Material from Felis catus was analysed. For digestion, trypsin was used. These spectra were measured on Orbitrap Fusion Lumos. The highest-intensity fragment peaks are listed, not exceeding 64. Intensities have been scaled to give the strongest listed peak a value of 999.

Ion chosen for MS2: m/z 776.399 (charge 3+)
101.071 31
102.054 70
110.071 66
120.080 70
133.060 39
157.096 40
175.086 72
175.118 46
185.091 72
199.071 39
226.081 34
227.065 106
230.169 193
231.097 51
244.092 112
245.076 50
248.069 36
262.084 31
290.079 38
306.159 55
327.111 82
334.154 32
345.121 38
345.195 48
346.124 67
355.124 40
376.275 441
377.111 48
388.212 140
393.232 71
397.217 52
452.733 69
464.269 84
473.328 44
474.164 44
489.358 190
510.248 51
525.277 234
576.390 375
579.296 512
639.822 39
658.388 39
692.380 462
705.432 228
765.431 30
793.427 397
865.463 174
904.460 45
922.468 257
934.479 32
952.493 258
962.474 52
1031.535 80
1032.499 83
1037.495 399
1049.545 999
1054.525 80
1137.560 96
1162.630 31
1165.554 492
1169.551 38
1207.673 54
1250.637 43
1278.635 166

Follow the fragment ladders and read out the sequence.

With m/z 776.399 and charge 3+, the precursor has a neutral mass of 2326.175 Da.

y ladder, starting at 19.018 for water plus a proton, read from the C-terminus:
y1 376.275: +357.257 = K(+229.16)
y2 489.358: +113.083 = L/I
y3 576.390: +87.032 = S
y4 705.432: +129.042 = E
y5 865.463: +160.031 = C(+57.02)
y6 952.493: +87.030 = S
y7 1049.545: +97.052 = P
y8 1162.630: +113.085 = L/I
Mass difference, last y ion to MH+: 1164.55 = a stretch of undetermined residues

Starting from a proton (1.007), the b series reads from the N-terminus:
b1 393.232: +392.225 = Y with the terminal +229.16
b2 464.269: +71.037 = A
b3 579.296: +115.027 = D
b4 692.380: +113.084 = L/I
b5 793.427: +101.047 = T
b6 922.468: +129.041 = E
b7 1037.495: +115.027 = D
b8 1165.554: +128.059 = Q
b9 1278.635: +113.081 = L/I

Assigned peptide (+229.16)-YADLTEDQLPSC(+57.02)ESLK(+229.16), theoretical mass 2326.177 Da. The steps do not tell L from I, so the letters chosen there are not shown by the ladders.

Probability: 0.99
Assigned peaks: 376.275 y1; 489.358 y2; 576.390 y3; 705.432 y4; 865.463 y5; 952.493 y6; 1049.545 y7; 525.277 y7^2+; 1162.630 y8; 393.232 b1; 464.269 b2; 579.296 b3; 692.380 b4; 793.427 b5; 922.468 b6; 1037.495 b7; 1165.554 b8; 1278.635 b9; 934.479 y6-18; 1031.535 y7-18; 904.460 b6-18; 765.431 a5; 1137.560 a8; 1250.637 a9; 157.096 int. PS-28; 185.091 int. PS; 227.065 int. ED-18; 231.097 int. TE; 244.092 int. DQ; 245.076 int. ED; 248.069 int. SC(+57.02); 262.084 int. C(+57.02)E-28; 290.079 int. C(+57.02)E; 327.111 int. PSC(+57.02)-18; 345.121 int. PSC(+57.02); 346.124 int. TED; 377.111 int. SC(+57.02)E; 474.164 int. PSC(+57.02)E; 101.071 immonium Q; 102.054 immonium E; 230.169 intact tag